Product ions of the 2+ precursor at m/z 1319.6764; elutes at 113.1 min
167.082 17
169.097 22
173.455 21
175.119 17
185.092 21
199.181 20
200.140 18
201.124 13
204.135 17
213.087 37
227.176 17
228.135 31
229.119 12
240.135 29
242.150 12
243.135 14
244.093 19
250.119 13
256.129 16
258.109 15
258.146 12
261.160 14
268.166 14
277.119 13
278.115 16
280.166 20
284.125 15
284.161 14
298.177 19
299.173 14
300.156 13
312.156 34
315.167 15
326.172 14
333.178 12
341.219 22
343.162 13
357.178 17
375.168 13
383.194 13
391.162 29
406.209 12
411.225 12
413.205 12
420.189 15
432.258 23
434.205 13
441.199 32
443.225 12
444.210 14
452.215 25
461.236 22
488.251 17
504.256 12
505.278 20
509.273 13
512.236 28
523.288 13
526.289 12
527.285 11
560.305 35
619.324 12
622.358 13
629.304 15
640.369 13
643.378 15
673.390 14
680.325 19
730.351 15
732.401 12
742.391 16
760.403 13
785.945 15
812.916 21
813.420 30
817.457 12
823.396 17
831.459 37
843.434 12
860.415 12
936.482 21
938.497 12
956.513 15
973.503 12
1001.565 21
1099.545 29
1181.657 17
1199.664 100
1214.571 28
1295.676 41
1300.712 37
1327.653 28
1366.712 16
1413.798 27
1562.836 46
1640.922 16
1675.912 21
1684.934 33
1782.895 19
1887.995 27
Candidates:
1. PAAPDVEAPDLPVAPTFNIQLGSYR, 90%
Monoisotopic mass: 2637.3439 Da | Error: -2.1 ppm | Matched intensity: 14% | Bond coverage: 10 of 24 | Protein match: Autotransporter beta-domain protein (HMPREF0397_1283, D5RDJ8) | Precursor neutral mass: 2637.338 Da
Assignments:
b2+	169.097
y1+	175.119
b3+	240.135
b5-H2O+	434.205
b5+	452.215
b7+	680.325
y11+	1295.676
y12+	1366.712
y14+	1562.836
y15+	1675.912
y17+	1887.995

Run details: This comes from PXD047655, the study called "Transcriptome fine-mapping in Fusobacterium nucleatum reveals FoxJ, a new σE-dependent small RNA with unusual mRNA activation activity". The sample analysed here came from Fusobacterium nucleatum subsp. nucleatum ATCC 23726. Sample details: strain: ATCC 23726; material: cells; genome: NZ_CP028109.1. Digestion: trypsin. For these measurements the instrument was Orbitrap Fusion and fragmentation was done by HCD.